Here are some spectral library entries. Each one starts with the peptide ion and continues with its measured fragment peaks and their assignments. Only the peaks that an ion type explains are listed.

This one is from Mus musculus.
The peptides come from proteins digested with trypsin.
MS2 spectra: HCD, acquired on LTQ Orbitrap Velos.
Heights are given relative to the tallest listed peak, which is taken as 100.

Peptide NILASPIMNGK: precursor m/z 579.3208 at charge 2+
84.081 31 imm K-NH3
86.097 84 imm L/I
129.102 27 y1-H2O
130.086 9 y1-NH3
147.112 14 y1
157.134 11 internal LA-CO
183.150 10 internal PI-CO
185.129 11 internal LA
200.139 100 a2
204.134 12 y2
211.145 10 internal PI
228.134 30 b2
318.177 11 y3
341.220 13 b3
449.216 13 y4
659.356 11 y6
746.387 5 y7
P(correct): 99%